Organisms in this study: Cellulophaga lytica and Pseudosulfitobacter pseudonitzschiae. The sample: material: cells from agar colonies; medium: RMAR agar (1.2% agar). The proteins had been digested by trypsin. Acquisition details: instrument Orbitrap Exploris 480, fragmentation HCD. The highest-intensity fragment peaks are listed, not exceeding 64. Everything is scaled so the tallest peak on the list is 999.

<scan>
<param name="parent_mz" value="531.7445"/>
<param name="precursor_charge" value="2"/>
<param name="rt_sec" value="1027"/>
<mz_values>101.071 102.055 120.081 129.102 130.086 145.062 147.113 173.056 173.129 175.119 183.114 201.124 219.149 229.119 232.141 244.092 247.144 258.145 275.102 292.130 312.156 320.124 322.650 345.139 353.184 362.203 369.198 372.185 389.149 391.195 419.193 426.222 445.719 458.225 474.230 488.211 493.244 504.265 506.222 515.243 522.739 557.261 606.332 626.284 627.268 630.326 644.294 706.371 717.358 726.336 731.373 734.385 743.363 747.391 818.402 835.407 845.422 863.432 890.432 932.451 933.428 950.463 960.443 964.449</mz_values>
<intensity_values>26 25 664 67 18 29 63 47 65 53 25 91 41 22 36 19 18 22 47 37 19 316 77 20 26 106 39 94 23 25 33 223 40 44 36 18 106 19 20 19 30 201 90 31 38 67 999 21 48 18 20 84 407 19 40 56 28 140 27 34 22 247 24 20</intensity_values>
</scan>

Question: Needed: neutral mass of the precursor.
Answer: 1061.474 Da, from (m/z − 1.00728) × 2.

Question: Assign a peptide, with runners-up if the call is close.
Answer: DGFVSMGHGR (confidence 0.99)

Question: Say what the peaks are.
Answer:
- F immonium, 120.08
- a2, 145.06
- b2, 173.06
- y1, 175.12
- internal-FV-CO, 219.15
- y2, 232.14
- internal-FV, 247.14
- a3, 292.13
- b3, 320.12
- y6 2+, 322.65
- y3, 369.20
- y7 2+, 372.19
- b4, 419.19
- y4, 426.22
- y8 2+, 445.72
- y9 2+, 474.23
- b5-H2O, 488.21
- b5, 506.22
- prec-H2O 2+, 522.74
- y5, 557.26
- y6-H2O, 626.28
- y6-NH3, 627.27
- y6, 644.29
- y7-NH3, 726.34
- y7, 743.36
- y8, 890.43
Probably mixed in: GDASTPEAWK/2 at m/z 531.25, with y1 147.11, b3 244.09, y5 630.33, y6 731.37, y7 818.40